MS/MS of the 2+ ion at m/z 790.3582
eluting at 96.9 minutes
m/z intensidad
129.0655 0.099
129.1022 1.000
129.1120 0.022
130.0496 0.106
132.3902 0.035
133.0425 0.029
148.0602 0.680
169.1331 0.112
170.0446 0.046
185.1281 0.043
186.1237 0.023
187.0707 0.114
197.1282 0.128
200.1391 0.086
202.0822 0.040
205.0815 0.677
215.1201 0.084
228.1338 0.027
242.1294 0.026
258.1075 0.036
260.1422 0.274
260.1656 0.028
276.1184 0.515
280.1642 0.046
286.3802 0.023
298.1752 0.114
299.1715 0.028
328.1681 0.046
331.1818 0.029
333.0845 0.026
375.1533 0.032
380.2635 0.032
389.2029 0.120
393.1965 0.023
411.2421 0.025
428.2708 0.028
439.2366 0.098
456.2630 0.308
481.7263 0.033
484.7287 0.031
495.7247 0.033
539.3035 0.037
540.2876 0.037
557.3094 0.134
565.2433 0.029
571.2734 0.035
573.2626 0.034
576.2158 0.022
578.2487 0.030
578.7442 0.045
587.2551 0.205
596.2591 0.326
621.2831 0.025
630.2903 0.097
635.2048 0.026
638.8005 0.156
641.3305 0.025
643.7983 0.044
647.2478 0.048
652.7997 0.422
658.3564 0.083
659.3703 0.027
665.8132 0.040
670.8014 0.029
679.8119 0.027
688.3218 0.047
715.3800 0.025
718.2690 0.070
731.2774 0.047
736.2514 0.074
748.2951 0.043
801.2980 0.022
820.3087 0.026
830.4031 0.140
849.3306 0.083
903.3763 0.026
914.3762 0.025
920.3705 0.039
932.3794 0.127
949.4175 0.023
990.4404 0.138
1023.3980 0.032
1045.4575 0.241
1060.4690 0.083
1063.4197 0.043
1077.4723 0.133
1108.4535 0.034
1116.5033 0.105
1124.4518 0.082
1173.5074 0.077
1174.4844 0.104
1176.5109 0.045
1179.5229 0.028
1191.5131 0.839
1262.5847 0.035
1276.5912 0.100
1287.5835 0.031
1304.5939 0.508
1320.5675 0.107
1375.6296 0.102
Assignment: KMPVTTGDC[Carbamidomethyl]SNIAGE
Chance of being right: 0.99
Modified residues: carbamidomethylation on C9
Theoretical neutral mass: 1578.7018 Da
Precursor error: +0.0 ppm
Matched intensity: 69%
Cleavages seen: 12 of 14
Measured neutral mass: 1578.702 Da
Termini: one end was not made by the enzyme
Stretches of unproven order: K1-M2, P3-V4
Peaks accounted for:
* 129.0655 = int. AG
* 130.0496 = y1-H2O
* 133.0425 = imm. C(cam)
* 148.0602 = y1
* 169.1331 = int. PV-CO
* 185.1281 = int. IA
* 187.0707 = y2-H2O
* 197.1282 = int. PV
* 200.1391 = int. NI-CO
* 202.0822 = int. SN
* 205.0815 = y2
* 228.1338 = int. NI
* 242.1294 = b2-H2O
* 258.1075 = y3-H2O
* 260.1422 = b2
* 276.1184 = y3
* 280.1642 = int. PVT-H2O
* 298.1752 = int. PVT
* 299.1715 = int. NIA
* 328.1681 = int. MPV
* 333.0845 = int. GDC[Carbamidomethyl]
* 375.1533 = int. TTGD
* 389.2029 = y4
* 428.2708 = a4
* 439.2366 = b4-NH3
* 456.2630 = b4
* 495.7247 = b9^2
* 539.3035 = b5-H2O
* 540.2876 = b5-NH3
* 557.3094 = b5
* 571.2734 = int. PVTTGD
* 587.2551 = b11-H2O^2
* 596.2591 = b11^2
* 641.3305 = b6-NH3
* 643.7983 = b12-H2O^2
* 652.7997 = b12^2
* 658.3564 = b6
* 679.8119 = b13-NH3^2
* 688.3218 = b13^2
* 715.3800 = b7
* 830.4031 = b8
* 990.4404 = b9
* 1023.3980 = y10
* 1077.4723 = b10
* 1124.4518 = y11
* 1173.5074 = b11-H2O
* 1174.4844 = b11-NH3
* 1191.5131 = b11
* 1304.5939 = b12
* 1320.5675 = y13
* 1375.6296 = b13

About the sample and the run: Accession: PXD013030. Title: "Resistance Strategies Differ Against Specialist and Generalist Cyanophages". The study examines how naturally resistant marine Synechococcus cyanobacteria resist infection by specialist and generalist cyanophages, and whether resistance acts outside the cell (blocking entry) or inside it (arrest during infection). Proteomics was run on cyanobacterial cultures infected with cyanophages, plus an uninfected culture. Recorded for this sample: organism: Synechococcus; treatment: cyanophage infection. Protease: trypsin. The peptide ions were fragmented by HCD; the mass spectrometer was Q Exactive.